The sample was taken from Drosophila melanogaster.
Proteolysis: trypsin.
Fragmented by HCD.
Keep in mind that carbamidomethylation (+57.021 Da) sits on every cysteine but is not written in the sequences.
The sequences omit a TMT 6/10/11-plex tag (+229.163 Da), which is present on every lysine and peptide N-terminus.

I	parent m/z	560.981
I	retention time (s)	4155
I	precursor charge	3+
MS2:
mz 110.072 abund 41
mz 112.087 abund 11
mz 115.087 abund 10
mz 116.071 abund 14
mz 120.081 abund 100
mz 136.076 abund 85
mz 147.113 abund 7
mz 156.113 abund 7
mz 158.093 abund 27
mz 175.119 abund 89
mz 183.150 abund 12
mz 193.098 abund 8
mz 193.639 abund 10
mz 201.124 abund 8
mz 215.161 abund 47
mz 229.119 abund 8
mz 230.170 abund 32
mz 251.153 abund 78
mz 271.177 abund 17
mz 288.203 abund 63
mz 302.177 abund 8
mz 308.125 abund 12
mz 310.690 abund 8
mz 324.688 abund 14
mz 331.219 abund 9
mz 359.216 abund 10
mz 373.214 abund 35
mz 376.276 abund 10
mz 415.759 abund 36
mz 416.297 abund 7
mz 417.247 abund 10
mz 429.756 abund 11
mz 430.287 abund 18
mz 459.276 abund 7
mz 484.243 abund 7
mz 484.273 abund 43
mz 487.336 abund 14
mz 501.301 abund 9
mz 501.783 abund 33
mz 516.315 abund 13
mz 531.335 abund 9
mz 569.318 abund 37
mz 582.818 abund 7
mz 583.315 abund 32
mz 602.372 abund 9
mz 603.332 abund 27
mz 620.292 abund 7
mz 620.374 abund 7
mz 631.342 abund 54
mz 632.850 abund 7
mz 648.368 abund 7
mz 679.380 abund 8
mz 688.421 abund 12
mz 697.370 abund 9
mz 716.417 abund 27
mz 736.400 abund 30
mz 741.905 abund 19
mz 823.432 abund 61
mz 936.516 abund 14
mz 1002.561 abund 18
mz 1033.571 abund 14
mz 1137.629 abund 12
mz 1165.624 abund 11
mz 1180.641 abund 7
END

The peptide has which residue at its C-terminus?
Arginine, R.

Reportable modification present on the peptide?
Negative.

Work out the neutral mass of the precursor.
Result 1679.921 Da; calc: (m/z − 1.00728) × 3.

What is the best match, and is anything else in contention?
RDFPLSGYVELR (very strong)

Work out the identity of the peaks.
120.081 is imm. F; 175.119 is y1; 136.076 is imm. Y; 251.153 is b2^2+; 288.203 is y2; 823.432 is y7; 631.342 is b3-NH3; 484.273 is b2-NH3; 373.214 is b4^2+; 501.783 is b7^2+; 583.315 is b8^2+; 230.170 is tag ion; 736.400 is y6; 158.093 is y1-NH3; 1002.561 is b7; 271.177 is y2-NH3; 324.688 is b3^2+; 1033.571 is y9; 936.516 is y8; 516.315 is y4; 1137.629 is a8; 308.125 is int SGY; 429.756 is b5^2+; 112.087 is imm. R-NH3; 1165.624 is b8; 193.639 is b1^2+; 417.247 is y3; 697.370 is b10^2+; 501.301 is b2; 679.380 is y5; 229.119 is int VE; 201.124 is int LS; 1180.641 is y10; 632.850 is b9^2+; 648.368 is b3; 620.374 is a3